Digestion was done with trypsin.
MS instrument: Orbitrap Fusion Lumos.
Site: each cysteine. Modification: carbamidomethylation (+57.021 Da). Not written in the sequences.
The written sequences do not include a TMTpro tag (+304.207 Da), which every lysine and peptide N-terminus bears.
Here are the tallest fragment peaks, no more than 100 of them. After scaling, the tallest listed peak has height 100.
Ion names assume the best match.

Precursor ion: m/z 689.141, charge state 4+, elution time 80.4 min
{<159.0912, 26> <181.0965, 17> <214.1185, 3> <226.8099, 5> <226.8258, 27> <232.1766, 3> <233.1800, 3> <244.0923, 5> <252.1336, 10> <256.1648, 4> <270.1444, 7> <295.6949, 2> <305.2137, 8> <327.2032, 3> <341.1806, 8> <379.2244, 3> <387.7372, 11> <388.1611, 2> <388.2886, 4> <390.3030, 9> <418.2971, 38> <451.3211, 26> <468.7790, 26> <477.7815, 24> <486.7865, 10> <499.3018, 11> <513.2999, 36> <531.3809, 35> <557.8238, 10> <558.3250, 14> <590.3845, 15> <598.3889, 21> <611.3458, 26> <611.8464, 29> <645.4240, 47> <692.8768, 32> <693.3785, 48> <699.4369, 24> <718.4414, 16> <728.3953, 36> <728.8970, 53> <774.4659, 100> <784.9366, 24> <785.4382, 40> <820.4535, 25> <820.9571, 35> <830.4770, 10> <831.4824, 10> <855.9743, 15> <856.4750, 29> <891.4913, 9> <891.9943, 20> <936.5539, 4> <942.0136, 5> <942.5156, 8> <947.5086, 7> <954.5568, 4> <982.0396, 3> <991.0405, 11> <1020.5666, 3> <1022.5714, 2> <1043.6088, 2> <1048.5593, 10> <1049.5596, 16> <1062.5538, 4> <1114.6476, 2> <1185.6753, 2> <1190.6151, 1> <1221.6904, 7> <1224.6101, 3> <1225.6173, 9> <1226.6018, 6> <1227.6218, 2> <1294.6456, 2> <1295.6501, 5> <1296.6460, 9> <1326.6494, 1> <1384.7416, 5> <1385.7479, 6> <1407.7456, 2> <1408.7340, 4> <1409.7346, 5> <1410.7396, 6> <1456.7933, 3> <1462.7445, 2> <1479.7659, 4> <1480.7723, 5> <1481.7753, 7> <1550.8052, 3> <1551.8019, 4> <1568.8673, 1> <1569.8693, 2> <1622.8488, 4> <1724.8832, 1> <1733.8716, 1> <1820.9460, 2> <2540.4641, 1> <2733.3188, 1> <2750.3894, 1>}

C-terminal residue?
R, arginine.

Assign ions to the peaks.
y6 at 936.5539 | y6(2+) at 468.7790 | y9 at 1221.6904 | y9(2+) at 611.3458 | y10 at 1384.7416 | y10(2+) at 692.8768 | y11(2+) at 728.3953 | y12 at 1568.8673 | y12(2+) at 784.9366 | y13(2+) at 820.4535 | y14(2+) at 855.9743 | y15(2+) at 891.4913 | y16(2+) at 942.0136 | b1 at 418.2971 | b2 at 531.3809 | b3 at 645.4240 | b4 at 774.4659 | b7 at 1043.6088 | b8 at 1114.6476 | b9 at 1185.6753 | b6-H2O at 954.5568 | a1 at 390.3030 | internal AAA at 214.1185 | internal PTA-H2O at 252.1336 | internal AAL at 256.1648 | internal PTA at 270.1444 | internal AAAL at 327.2032 | internal PTAA at 341.1806 | internal GLDK at 718.4414 | whole tag at 305.2137 | y9(2+)+i at 611.8464 | y10(2+)+i at 693.3785 | y11(2+)+i at 728.8970 | y12(2+)+i at 785.4382 | y13(2+)+i at 820.9571 | y14(2+)+i at 856.4750 | y16(2+)+i at 942.5156 | y10+i at 1385.7479 | y12+i at 1569.8693

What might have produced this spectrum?
IINEPTAAALAYGLDKGTGNR, 99%

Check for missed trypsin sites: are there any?
The count is 1, after K16.

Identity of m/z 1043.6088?
m/z 1043.6088 = b7; the first 7 residues (IINEPTA), charge 1+.

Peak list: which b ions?
b1, b2, b3, b4, b7, b8 and b9.